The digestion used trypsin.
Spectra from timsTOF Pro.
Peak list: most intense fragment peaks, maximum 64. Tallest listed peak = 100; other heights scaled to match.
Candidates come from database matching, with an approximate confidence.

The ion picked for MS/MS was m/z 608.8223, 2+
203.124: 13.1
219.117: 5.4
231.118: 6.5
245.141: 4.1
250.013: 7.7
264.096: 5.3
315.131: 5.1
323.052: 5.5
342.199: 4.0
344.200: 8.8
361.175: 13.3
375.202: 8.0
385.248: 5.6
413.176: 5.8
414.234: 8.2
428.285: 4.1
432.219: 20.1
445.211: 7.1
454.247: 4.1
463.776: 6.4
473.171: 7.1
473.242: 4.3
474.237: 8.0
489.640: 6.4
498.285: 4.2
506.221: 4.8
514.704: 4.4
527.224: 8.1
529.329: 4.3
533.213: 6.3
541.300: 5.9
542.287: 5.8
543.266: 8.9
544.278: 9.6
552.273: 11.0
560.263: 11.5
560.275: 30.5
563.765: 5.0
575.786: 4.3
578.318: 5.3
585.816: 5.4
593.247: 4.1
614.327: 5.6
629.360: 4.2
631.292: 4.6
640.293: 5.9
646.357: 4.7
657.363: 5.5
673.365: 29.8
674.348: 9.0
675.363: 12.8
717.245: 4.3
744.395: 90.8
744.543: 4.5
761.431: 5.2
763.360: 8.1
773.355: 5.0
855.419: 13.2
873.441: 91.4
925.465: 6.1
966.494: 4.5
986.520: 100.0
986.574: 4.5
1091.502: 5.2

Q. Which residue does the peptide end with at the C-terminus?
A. Arginine, written R.

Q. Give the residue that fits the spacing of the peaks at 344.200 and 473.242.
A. The step is 129.042; glutamate (E) has residue mass 129.043 and matches it.

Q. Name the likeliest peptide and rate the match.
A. MVLEALQAGER (high)

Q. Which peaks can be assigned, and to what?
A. 203.12 (a_2) | 231.12 (b_2) | 342.20 (int. VLE) | 344.20 (b_3) | 432.22 (y_4) | 473.24 (b_4) | 544.28 (b_5) | 560.28 (y_5) | 657.36 (b_6) | 673.37 (y_6) | 744.40 (y_7) | 855.42 (y_8-H2O) | 873.44 (y_8) | 986.52 (y_9)

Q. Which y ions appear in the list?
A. y4, y5, y6, y7, y8 and y9.

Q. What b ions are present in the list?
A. b2, b3, b4, b5 and b6.

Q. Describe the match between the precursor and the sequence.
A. Calc. m/z 608.8214, error +1.6 ppm.

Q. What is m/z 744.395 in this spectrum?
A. Assignment for m/z 744.395: y_7, i.e. the last 7 residues (ALQAGER), charge 1+.